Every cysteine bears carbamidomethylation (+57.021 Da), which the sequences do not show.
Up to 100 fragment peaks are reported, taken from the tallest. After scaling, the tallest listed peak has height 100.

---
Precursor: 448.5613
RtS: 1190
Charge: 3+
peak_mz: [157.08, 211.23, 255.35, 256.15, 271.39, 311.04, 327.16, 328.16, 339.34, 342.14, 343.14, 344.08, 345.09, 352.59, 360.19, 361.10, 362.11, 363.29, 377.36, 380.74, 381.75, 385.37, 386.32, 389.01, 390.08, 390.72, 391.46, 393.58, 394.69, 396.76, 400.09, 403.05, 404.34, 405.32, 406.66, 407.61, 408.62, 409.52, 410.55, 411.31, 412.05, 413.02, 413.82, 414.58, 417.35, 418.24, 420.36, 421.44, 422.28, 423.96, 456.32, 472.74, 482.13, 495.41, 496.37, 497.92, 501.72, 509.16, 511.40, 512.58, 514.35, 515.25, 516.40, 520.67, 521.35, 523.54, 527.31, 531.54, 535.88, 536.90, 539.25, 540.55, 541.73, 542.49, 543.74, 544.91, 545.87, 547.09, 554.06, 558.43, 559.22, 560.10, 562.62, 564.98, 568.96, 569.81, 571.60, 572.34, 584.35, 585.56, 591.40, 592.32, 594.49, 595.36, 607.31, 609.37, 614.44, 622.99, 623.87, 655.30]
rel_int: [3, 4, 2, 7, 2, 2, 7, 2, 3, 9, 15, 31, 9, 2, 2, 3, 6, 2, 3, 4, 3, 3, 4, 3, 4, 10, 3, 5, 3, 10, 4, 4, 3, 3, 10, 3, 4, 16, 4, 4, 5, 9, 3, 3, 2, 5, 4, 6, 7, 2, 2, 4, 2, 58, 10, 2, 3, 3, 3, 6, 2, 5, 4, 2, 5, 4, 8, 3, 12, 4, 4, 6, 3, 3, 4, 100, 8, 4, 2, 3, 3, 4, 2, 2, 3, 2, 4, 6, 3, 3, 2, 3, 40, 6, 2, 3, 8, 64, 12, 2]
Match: VGVVTAGNSGHM(+15.99)AK - almost certain
Monoisotopic mass: 1342.6663 Da
Precursor error: -3.2 ppm
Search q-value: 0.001
Source protein: Sarcosine oxidase subunit beta (soxB, Q88R11)
Protein positions: 233-246
Organism: Pseudomonas putida
Fragment ions:
157.08: b2
256.15: b3
396.76: y12+++
409.52: y8++
413.02: b10-H2O++
456.32: b5
495.41: y10++
527.31: b6
535.88: y11-H2O++
544.91: y11++
559.22: y5
584.35: b7
594.49: y12++
622.99: y13++

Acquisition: Sample: Pseudomonas putida KT2440. Pull-down eluates or isolated PHA granules run briefly on SDS-PAGE, two gel slices trypsin-digested; nanoLC on Acclaim PepMap C18 (110 min gradient), LTQ-Orbitrap Velos positive mode, top-15 CID. Recorded for this sample: strain: KT2440; material: PHA granules; medium: M63 nitrogen-limited minimal medium with 15 mM sodium octanoate; time: 24 hours; extract: sucrose gradient granule isolation. Proteins were cut into peptides with trypsin. MS2 spectra: CID, acquired on LTQ Orbitrap Velos. Fragment tolerance: 0.5 m/z.